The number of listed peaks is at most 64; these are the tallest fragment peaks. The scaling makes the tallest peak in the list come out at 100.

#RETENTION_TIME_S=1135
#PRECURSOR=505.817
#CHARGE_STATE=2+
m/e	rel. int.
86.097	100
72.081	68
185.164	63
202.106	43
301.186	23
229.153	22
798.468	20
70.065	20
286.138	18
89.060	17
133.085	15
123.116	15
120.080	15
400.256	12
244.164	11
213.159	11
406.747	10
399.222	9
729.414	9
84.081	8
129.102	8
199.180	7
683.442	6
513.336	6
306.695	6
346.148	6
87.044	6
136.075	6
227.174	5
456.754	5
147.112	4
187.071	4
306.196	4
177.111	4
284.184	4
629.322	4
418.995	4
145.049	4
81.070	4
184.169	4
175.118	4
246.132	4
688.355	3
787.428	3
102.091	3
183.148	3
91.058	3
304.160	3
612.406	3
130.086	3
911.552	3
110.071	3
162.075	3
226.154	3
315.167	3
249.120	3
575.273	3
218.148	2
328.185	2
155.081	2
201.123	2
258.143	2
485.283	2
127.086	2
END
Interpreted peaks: [(70.07, "immonium P"), (72.08, "immonium V"), (84.08, "immonium K-NH3"), (86.10, "immonium L/I"), (127.09, "int. GP-CO"), (129.10, "y1-H2O"), (130.09, "y1-NH3"), (147.11, "y1"), (155.08, "int. GP"), (185.16, "a2"), (187.07, "int. DA"), (213.16, "b2"), (226.15, "y2-H2O"), (244.16, "y2"), (286.14, "int. DAV"), (301.19, "y3"), (328.19, "b3"), (399.22, "b4"), (400.26, "y4"), (513.34, "y5"), (612.41, "y6"), (683.44, "y7"), (798.47, "y8"), (911.55, "y9")]
Proposed peptide: VIDAVIVGPK
Reliability: confident, 99%
Other possibilities: nothing close
Chemical formula: C47H83N11O13 | Monoisotopic mass: 1009.6172 Da | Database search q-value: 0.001 | Neutral mass: 1009.619 Da | Order not shown by the fragments: none

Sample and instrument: The protein sample was treated with trypsin for digestion. Fragmented using HCD.